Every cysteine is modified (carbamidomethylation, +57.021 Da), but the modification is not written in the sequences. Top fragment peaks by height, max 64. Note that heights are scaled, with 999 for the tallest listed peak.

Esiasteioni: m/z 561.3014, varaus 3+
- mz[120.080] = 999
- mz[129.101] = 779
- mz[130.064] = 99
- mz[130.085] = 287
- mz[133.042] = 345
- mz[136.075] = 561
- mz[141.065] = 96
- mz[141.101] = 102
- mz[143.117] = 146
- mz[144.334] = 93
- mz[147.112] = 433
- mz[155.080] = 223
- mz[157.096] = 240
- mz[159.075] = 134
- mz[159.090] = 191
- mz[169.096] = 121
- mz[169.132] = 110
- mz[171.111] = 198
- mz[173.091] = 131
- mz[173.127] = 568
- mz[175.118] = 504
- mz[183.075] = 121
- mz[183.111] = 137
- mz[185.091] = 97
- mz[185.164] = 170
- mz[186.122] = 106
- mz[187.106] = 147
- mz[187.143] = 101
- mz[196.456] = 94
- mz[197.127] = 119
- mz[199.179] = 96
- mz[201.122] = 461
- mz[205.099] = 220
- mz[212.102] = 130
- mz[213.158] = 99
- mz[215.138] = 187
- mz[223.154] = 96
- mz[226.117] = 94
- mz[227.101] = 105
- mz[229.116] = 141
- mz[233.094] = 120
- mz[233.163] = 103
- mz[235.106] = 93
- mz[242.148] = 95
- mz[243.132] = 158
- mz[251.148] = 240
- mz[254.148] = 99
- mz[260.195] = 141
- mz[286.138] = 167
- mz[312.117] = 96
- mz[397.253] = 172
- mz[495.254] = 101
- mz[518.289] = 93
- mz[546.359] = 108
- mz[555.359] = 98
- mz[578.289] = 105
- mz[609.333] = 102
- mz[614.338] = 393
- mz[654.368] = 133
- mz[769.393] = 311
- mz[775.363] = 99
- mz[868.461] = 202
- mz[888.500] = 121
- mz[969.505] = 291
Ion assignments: 147.112 (y(1)), 260.195 (y(2)), 397.253 (y(3)), 654.368 (y(5)), 769.393 (y(6)), 868.461 (y(7)), 969.505 (y(8)), 129.101 (y(1)-H2O), 130.085 (y(1)-NH3), 183.075 (b(2)-NH3), 312.117 (b(3)-NH3), 495.254 (b(5)-H2O), 159.090 (imm W)
Suggested sequence: QAELATVTVDAWHIK [near certain]
Modifications: none | Molecular formula: C76H120N20O23 | Mass error: -0.7 ppm | Share of listed intensity explained: 26% | Source protein: Supervillin d (svild, A0A671UP99) | Residues: 1027-1041 | Observed mass: 1680.882 Da | Residues whose order the peaks leave open: Q1-V7, A11-W12

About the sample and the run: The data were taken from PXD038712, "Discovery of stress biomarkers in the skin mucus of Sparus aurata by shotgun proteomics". Organism(s): Sparus aurata. Cleavage enzyme: trypsin. The mass spectrometer used for acquisition was Q Exactive.